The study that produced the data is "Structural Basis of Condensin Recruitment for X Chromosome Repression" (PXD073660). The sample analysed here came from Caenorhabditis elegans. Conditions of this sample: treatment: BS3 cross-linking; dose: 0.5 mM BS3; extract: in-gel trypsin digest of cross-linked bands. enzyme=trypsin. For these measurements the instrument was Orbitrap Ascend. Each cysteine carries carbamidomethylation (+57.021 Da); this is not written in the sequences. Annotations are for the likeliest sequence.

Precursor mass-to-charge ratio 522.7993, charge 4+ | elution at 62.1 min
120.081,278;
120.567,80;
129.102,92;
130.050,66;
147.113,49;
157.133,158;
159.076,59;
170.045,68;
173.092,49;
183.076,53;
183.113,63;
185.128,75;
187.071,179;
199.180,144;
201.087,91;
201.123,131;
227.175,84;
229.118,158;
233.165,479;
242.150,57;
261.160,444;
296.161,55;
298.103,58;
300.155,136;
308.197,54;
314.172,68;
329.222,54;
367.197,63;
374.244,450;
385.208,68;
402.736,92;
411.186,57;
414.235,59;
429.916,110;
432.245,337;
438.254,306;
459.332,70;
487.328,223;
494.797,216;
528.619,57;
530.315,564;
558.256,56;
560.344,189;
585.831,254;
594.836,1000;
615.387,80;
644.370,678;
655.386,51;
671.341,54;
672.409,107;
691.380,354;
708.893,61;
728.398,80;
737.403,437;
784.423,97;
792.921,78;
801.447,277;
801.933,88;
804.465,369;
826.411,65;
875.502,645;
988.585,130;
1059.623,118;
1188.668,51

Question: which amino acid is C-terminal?
Lysine [K].

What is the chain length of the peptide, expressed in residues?
The peptide has 19 residues.

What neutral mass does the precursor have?
It comes to 2087.168 Da, via (m/z − 1.00728) × 4.

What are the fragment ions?
147.113 → y1 +K
432.245 → y4 +PTS
560.344 → y5 +K
691.380 → y6 +M
804.465 → y7 +L
402.736 → y7^2+
875.502 → y8 +A
438.254 → y8^2+
988.585 → y9 +I
494.797 → y9^2+
1059.623 → y10 +A
530.315 → y10^2+
1188.668 → y11 +E
594.836 → y11^2+
644.370 → y12^2+ +V
429.916 → y12^3+
708.893 → y13^2+ +E
737.403 → y14^2+ +G
261.160 → b2 +FL
374.244 → b3 +I
487.328 → b4 +L
615.387 → b5 +Q
672.409 → b6 +G
801.447 → b7 +E
129.102 → y1-H2O
414.235 → y4-H2O
585.831 → y11-H2O^2+
728.398 → y14-H2O^2+
792.921 → y15-NH3^2+
655.386 → b6-NH3
784.423 → b7-NH3
233.165 → a2
459.332 → a4
157.133 → int(AI-CO)
159.076 → int(GE-CO)
173.092 → int(EA-CO)
183.076 → int(EA-H2O)
185.128 → int(AI)
187.071 → int(GE)
199.180 → int(LI-CO)
201.087 → int(EA)
201.123 → int(EV-CO)
227.175 → int(LI)
229.118 → int(EV)
242.150 → int(LQ)
296.161 → int(EAI-H2O)
300.155 → int(VEA)
314.172 → int(EAI)
385.208 → int(EAIA)
120.081 → imm(F)

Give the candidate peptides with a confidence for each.
FLILQGEVEAIALMKPTSK
Reliability: confident, 99%

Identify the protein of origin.
Chromosome condensation protein dpy-27 (dpy-27, P48996), residues 234 to 252.

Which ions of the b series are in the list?
b2, b3, b4, b5, b6 and b7.

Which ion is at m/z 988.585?
m/z 988.585 is identified as y9, representing the last 9 residues (IALMKPTSK), charge 1+.

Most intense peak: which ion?
mz=594.836; ion=y11^2+; description=the last 11 residues (EAIALMKPTSK), charge 2+